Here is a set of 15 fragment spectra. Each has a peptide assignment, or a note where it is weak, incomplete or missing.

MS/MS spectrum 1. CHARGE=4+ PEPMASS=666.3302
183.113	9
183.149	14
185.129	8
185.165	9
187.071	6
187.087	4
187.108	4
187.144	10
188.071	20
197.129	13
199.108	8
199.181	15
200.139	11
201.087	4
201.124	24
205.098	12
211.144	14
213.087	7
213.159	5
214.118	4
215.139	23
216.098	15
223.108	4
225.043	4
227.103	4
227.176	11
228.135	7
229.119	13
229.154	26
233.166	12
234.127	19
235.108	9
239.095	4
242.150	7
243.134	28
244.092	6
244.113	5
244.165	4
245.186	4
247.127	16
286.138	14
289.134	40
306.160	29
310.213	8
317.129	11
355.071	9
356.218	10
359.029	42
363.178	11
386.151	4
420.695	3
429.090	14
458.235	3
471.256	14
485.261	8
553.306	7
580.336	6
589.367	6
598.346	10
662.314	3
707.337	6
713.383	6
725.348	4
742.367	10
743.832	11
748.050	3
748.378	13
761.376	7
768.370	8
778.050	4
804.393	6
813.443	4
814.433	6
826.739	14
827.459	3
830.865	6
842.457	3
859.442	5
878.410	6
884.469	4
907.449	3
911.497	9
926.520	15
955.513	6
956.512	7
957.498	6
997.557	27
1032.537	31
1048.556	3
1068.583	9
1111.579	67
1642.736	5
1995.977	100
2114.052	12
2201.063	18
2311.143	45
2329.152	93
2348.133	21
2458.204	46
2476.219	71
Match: unknown

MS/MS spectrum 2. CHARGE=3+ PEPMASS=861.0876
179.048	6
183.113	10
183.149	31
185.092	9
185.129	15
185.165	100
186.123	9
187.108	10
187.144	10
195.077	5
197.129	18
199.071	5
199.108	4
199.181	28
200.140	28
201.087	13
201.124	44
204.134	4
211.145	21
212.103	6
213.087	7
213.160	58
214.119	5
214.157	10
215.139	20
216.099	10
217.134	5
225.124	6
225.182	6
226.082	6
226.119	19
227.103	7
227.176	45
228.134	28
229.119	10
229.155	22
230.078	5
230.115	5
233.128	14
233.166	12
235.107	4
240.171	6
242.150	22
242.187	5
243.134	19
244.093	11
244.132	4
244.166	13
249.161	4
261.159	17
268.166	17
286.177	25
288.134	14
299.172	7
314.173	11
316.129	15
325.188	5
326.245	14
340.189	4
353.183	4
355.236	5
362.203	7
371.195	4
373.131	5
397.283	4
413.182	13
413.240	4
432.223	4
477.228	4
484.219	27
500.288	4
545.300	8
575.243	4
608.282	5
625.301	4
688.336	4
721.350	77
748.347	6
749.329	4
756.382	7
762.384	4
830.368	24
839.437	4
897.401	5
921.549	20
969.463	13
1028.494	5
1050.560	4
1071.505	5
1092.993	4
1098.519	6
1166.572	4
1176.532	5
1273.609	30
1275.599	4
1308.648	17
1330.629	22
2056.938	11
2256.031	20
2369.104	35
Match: VILAEFDYTAQPLETFPFDQSK with a sodium ion in place of a proton (+21.982 Da) (unlocalised) [40%]
Peak identities:
185.165 a2
721.350 y6
213.160 b2
2369.104 y20
1273.609 b11
2256.031 y19
1308.648 y11
326.245 b3
969.463 y8
362.203 y3
1098.519 y9
230.115 y4-H2O++
1176.532 y20-NH3++
575.243 int PFDQS
340.189 int PLE
477.228 y4
397.283 b4
1092.993 y18++

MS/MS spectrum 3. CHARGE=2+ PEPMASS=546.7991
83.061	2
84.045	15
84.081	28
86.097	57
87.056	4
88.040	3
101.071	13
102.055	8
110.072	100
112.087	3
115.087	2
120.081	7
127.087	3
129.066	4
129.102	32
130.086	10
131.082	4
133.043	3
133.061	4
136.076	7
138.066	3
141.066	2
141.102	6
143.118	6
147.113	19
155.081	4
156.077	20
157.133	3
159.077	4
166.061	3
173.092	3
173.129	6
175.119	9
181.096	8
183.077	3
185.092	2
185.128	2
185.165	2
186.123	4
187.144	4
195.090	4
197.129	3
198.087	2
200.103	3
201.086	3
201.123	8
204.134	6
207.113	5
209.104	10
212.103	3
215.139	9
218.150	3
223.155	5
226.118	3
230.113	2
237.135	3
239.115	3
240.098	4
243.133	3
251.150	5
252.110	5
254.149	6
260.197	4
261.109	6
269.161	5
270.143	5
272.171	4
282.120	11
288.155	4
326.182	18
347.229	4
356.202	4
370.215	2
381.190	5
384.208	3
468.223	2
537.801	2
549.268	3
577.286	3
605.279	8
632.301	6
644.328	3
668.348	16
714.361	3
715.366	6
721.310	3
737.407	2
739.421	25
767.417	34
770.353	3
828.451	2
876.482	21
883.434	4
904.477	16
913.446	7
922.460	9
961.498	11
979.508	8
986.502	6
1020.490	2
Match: AQRPSQVHGL [95%]
Peak identities:
110.072 imm. H
86.097 imm. L/I
767.417 b7
739.421 a7
876.482 a8
326.182 y3
904.477 b8
668.348 b6
84.045 imm. Q-NH3
101.071 imm. Q
961.498 b9
356.202 b3
200.103 b2
183.077 b2-NH3
112.087 imm. R-NH3
384.208 b7++

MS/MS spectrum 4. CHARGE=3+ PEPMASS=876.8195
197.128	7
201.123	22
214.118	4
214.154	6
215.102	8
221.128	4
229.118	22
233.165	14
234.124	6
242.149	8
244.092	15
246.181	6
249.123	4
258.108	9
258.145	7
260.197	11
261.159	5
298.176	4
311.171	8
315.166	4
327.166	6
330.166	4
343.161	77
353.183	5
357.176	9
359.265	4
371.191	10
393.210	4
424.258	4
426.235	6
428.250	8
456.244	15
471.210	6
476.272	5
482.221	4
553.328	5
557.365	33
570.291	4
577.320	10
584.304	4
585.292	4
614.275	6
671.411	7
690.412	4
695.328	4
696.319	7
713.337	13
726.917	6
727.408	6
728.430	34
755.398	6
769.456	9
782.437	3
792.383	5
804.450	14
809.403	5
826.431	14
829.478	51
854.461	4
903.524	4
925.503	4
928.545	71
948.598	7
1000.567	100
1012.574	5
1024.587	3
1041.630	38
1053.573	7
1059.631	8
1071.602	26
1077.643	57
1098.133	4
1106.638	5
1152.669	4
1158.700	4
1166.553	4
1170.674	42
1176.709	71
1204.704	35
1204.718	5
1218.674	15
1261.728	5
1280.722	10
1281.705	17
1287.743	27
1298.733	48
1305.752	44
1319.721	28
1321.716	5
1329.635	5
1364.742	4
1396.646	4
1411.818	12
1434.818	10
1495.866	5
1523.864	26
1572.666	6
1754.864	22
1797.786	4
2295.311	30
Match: no reliable match

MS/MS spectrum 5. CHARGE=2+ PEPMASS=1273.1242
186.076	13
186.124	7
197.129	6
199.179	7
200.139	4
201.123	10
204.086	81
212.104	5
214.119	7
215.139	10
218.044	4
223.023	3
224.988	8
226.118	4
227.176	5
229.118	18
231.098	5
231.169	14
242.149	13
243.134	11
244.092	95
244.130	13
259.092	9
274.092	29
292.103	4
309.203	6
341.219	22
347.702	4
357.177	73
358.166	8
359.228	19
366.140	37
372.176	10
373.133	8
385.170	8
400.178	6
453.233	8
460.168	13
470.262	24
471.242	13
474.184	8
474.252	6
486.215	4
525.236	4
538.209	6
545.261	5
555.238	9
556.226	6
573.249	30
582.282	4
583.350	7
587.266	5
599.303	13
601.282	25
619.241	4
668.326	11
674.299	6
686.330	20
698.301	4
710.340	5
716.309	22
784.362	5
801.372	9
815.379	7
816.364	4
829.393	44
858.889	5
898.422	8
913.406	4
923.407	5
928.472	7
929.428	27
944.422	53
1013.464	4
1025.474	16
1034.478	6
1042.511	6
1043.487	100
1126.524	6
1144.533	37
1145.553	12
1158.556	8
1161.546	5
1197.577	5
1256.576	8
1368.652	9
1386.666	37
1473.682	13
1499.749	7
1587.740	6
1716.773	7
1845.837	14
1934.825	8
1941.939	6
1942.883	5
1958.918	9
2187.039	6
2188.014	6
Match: LEDKDDLDVTELSNEELLDQLV [99%]
Peak identities:
1043.487 b9
357.177 int LDQ
944.422 b8
829.393 b7
1144.533 b10
1386.666 b12
601.282 b5
470.262 int LLDQ
341.219 y3-H2O
716.309 b6
359.228 y3
1025.474 b9-H2O
1845.837 b16
231.169 y2
471.242 int ELLD
1473.682 b13
460.168 int SNEE
243.134 b2
372.176 int EEL
215.139 a2
1958.918 b17
1368.652 b12-H2O
373.133 int NEE
1256.576 b11-NH3
358.166 b3
474.184 int DKDD
1716.773 b15
2187.039 b19
474.252 y4
1587.740 b14
1126.524 b10-H2O
858.889 b15++
923.407 b16++
486.215 int NEEL
698.301 b6-H2O

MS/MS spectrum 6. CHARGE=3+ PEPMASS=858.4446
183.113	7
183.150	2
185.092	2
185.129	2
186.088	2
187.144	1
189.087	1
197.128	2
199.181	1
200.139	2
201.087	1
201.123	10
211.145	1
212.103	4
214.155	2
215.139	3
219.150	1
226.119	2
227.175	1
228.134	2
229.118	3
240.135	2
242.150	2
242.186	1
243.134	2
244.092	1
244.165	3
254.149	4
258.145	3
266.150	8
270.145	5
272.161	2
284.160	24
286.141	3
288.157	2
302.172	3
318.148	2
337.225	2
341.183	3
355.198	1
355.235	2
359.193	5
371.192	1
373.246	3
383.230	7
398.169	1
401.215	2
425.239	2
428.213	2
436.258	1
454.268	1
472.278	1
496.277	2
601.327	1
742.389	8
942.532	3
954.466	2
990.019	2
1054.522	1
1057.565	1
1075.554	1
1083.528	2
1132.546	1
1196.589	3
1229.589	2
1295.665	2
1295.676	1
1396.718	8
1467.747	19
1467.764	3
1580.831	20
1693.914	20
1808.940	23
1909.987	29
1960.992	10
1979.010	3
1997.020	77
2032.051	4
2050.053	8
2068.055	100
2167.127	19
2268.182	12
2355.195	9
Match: no reliable match

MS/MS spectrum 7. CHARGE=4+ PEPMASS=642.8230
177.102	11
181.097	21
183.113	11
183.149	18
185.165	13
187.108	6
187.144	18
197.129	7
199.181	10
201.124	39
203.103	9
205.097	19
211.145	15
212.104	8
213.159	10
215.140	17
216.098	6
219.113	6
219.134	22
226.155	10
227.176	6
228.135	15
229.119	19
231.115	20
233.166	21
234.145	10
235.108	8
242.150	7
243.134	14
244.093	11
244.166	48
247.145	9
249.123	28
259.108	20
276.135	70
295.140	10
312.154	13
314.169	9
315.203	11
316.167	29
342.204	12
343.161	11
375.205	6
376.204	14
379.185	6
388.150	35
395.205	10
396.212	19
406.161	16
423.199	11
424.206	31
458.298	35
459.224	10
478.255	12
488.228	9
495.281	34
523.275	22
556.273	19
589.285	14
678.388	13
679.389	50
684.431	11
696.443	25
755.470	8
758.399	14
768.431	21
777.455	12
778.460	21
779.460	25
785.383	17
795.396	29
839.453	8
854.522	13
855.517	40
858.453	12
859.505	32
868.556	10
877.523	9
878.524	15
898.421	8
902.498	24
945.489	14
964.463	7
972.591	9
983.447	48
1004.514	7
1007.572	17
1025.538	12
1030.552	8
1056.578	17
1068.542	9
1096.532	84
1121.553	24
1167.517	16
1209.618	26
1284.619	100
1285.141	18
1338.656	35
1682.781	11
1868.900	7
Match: ISTEVGITNVDLSTVDKDQSIAPK + a calcium ion in place of two protons (+37.947 Da) (site open) [40%]
Peak identities:
244.166 y2
201.124 b2
1167.517 b11
758.399 y7
183.113 b2-H2O
315.203 y3
1682.781 b16
226.155 y2-H2O
1868.900 y17

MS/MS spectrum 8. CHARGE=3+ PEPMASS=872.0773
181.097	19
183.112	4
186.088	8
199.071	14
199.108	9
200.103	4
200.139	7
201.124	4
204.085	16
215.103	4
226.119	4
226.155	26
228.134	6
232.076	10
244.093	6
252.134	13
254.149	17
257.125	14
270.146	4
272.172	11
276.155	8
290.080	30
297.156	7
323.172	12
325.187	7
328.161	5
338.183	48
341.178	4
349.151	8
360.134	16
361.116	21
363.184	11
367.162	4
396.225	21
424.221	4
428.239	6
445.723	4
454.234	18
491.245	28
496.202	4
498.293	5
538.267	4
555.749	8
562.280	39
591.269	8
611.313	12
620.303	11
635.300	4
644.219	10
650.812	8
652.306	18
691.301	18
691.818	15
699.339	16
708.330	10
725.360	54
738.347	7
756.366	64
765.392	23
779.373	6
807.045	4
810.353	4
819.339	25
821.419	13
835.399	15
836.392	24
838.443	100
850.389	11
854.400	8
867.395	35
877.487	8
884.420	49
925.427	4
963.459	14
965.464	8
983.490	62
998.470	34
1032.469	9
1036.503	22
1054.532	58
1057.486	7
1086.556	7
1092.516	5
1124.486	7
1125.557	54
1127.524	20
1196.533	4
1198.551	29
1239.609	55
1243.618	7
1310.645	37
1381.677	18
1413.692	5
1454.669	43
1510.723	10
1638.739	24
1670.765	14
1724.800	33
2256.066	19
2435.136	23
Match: unknown

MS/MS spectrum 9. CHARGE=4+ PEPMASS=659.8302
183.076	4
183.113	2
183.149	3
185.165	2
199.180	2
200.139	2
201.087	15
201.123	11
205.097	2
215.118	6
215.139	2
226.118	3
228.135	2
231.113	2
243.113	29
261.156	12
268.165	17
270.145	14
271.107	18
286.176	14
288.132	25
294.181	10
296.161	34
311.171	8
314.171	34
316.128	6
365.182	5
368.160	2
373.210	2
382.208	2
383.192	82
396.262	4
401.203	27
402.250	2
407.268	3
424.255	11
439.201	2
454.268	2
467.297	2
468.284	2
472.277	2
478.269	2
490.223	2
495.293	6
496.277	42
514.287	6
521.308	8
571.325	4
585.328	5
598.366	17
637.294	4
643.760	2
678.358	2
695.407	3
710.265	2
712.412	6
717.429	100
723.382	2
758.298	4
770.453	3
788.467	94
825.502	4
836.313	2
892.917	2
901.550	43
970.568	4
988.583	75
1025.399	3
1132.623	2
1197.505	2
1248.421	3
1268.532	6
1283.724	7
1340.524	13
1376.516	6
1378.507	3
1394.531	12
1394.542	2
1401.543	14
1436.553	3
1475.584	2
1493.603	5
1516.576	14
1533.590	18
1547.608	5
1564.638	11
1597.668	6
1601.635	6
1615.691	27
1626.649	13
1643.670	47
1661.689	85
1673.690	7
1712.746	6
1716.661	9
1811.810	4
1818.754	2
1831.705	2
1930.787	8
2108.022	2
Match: unassigned

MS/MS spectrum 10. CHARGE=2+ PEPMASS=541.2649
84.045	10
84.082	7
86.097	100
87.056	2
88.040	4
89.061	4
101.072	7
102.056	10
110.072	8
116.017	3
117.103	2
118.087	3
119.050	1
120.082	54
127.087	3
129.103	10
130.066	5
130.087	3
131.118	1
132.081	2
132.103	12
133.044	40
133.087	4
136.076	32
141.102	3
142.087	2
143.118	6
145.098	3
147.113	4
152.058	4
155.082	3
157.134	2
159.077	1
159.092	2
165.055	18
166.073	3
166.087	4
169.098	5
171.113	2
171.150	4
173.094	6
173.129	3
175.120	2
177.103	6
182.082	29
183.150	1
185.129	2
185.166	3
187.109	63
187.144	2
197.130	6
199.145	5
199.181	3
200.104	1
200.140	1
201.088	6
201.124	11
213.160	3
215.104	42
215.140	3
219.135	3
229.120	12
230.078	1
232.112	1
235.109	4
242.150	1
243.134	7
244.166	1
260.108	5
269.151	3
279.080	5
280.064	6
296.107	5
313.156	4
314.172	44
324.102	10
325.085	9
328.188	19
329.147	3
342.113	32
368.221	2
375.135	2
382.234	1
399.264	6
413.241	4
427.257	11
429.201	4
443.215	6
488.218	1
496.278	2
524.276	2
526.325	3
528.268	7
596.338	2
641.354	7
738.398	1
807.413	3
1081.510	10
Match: DVVVDLVC[Carbamidomethyl]Y [99%]
Peak identities:
86.097 imm. L/I
187.109 a2
314.172 b3
215.104 b2
133.044 imm. C(cam)
136.076 imm. Y
342.113 y2
182.082 y1
328.188 int VDL
229.120 int DL
201.124 int DL-CO
427.257 int VVDL
324.102 y2-H2O
528.268 b5
641.354 b6
260.108 int VC[Carbamidomethyl]
199.145 int VV
171.150 int VV-CO
413.241 b4
88.040 a1
185.166 int LV-CO
213.160 int LV
488.218 int DLVC[Carbamidomethyl]
232.112 int VC[Carbamidomethyl]-CO

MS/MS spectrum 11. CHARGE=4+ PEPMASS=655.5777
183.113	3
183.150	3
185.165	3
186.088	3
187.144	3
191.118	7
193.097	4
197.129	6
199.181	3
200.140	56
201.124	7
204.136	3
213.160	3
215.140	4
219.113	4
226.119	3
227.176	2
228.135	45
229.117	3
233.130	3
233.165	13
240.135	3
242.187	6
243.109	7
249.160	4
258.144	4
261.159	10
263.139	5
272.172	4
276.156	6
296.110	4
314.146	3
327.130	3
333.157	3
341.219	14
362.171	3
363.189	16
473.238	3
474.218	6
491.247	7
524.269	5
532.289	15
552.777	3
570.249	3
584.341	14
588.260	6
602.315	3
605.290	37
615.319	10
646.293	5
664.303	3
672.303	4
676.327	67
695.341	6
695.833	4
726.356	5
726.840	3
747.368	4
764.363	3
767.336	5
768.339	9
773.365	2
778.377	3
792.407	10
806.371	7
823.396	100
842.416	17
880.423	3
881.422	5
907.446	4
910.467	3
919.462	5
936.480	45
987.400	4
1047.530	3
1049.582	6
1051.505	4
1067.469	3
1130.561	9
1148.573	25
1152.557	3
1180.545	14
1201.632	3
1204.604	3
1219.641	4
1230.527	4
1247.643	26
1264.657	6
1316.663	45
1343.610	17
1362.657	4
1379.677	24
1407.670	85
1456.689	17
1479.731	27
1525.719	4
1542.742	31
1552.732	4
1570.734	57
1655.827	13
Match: [Carbamidomethyl]-AVLKDPNDHTVC[Carbamidomethyl]YLLFANQSEK [75%]
Peak identities:
823.396 y7
1407.670 b12
676.327 y6
1570.734 b13
200.140 a2
936.480 y8
228.135 b2
605.290 y5
1542.742 a13
1247.643 b11
1148.573 b10
1379.677 a12
842.416 b14++
363.189 y3
341.219 b3
584.341 b5
233.165 int LF-CO
615.319 b11-H2O++
261.159 int LF
1130.561 b10-H2O
806.371 y7-NH3
491.247 y4
191.118 int FA-CO
243.109 int NQ
201.124 int TV
242.187 int LK
474.218 y4-NH3
695.341 b12-H2O++
588.260 y5-NH3
276.156 y2
524.269 b9++
919.462 y8-NH3
219.113 int FA
1219.641 a11
1552.732 b13-H2O
258.144 y2-H2O
695.833 b12-NH3++
199.181 int LL-CO
183.113 int TV-H2O
185.165 int VL-CO
664.303 int PNDHTV
213.160 int VL
910.467 b8
778.377 y13-NH3++
1047.530 b9
333.157 int FAN
473.238 y4-H2O
314.146 int ANQ
186.088 int AN
327.130 int DPN
227.176 int LL

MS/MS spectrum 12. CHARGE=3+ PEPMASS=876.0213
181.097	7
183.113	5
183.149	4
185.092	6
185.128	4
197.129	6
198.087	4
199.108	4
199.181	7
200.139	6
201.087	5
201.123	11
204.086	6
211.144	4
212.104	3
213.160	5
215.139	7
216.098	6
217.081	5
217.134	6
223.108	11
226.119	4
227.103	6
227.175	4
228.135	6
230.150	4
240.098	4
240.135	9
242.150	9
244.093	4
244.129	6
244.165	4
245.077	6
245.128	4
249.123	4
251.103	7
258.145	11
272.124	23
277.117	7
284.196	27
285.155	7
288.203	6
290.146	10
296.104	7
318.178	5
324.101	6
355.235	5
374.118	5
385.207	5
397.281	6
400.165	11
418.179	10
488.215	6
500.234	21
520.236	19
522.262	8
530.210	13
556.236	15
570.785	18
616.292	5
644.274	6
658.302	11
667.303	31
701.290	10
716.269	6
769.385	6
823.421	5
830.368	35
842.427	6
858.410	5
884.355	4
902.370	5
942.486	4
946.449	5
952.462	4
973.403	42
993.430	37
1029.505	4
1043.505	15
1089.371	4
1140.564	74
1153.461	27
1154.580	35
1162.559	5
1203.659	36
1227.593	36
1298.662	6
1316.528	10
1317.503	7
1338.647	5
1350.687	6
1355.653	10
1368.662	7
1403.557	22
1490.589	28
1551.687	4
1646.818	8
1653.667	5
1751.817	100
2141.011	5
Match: [Carbamidomethyl]-ISC[Carbamidomethyl]PEGSNAYSSYC[Carbamidomethyl]YYFTEDR [75%]
Peak identities:
973.403 b9
993.430 y7
830.368 y6
667.303 y5
1490.589 y11
1153.461 y8
1403.557 y10
520.236 y4
556.236 int PEGSNA
400.165 b3-H2O
258.145 b2
701.290 b6
418.179 b3
290.146 y2
1316.528 y9
240.135 b2-H2O
644.274 b5
488.215 y7-H2O++
902.370 b8
230.150 a2
884.355 b8-H2O

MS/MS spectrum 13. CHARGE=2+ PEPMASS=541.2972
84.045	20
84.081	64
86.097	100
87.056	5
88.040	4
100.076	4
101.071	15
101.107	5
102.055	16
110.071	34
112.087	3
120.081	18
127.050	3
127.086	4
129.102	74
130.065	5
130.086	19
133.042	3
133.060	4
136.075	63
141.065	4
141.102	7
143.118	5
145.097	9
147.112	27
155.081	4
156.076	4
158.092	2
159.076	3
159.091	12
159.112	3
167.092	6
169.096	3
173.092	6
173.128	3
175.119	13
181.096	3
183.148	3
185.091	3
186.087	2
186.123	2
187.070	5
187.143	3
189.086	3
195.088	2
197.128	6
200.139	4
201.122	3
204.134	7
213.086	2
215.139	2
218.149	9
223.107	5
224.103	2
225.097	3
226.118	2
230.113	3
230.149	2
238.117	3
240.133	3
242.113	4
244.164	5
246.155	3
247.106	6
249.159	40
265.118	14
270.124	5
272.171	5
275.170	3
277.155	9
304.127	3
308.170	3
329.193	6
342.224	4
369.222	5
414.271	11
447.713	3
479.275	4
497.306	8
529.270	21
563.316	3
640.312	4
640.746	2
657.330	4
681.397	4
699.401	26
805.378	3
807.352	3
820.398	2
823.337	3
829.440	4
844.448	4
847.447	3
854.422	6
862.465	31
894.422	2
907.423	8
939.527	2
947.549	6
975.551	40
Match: none found

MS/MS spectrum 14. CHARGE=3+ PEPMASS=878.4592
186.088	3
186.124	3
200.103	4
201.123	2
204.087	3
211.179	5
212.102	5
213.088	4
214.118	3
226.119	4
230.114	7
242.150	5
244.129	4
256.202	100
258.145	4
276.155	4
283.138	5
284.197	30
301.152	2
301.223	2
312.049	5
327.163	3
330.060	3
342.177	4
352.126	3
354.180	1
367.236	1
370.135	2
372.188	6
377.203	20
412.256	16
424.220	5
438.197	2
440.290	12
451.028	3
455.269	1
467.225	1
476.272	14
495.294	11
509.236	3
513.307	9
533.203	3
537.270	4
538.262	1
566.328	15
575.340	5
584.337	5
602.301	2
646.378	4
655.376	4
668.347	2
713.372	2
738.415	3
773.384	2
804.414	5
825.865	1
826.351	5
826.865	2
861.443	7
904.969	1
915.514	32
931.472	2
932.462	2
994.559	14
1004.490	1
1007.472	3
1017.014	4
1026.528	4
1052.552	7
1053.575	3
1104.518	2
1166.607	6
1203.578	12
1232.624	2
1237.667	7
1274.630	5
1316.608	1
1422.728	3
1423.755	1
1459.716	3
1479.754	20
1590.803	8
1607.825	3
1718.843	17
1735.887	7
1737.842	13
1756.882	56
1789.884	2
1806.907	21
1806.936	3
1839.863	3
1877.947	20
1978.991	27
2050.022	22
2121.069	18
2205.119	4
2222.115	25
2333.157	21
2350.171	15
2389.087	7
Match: [Carbamidomethyl]-LLQTAATAAQQGGQANHPTAAVVTEK [70%]
Peak identities:
256.202 a2
915.514 y9
284.197 b2
1978.991 y20
2222.115 y23
2050.022 y21
2333.157 y24-NH3
1806.907 y18
1877.947 y19
377.203 y3
1479.754 y15
2121.069 y22
1718.843 b17
412.256 b3
2350.171 y24
566.328 b5-H2O
476.272 y4
495.294 b4-H2O
513.307 b4
230.114 int QT
372.188 int QTAA
1166.607 y11
804.414 y16++
283.138 int QTA-H2O
212.102 int QT-H2O
575.340 y5
584.337 b5
242.150 int LQ
226.119 int TAA-H2O
655.376 b6
276.155 y2
1017.014 y21-NH3++
646.378 y6
258.145 y2-H2O
200.103 int AQ
244.129 int TAA
738.415 b7-H2O
1422.728 y14
1607.825 y16
186.088 int QG
301.152 int QTA
201.123 int VT
1789.884 y18-NH3

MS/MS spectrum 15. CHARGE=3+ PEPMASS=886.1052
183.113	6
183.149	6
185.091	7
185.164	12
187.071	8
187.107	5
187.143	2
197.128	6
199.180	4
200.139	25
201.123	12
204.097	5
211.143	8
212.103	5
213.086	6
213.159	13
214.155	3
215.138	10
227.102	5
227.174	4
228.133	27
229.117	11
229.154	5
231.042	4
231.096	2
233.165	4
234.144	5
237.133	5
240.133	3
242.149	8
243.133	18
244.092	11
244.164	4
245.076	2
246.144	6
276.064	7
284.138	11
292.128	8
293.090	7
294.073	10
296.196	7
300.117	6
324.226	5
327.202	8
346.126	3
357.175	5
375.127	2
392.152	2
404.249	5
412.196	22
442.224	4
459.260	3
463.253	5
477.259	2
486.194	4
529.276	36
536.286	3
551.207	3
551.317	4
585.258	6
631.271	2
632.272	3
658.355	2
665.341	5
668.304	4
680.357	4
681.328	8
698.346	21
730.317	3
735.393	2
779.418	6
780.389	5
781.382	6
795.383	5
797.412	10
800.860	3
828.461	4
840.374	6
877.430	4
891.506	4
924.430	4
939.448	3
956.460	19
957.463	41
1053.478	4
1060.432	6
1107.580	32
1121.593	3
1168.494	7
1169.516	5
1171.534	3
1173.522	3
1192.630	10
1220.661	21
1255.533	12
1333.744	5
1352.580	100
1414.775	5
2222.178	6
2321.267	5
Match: VLTYPLIGNYGIPSDEEDEFGLSK [90%]
Peak identities:
1352.580 y12
213.159 b2
1255.533 y11
185.164 a2
1168.494 y10
296.196 b3-H2O
300.117 int PSD
234.144 y2
404.249 y4
795.383 y7
324.226 int PLI
924.430 y8
551.317 y5
1053.478 y9
680.357 y6
459.260 b4-H2O
658.355 int PLIGNY

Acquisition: The sample was prepared from Mus musculus. Protein digestion was performed with trypsin. Data were collected on timsTOF. Multiply charged fragments may be listed at their singly charged m/z, since the data were charge-deconvoluted.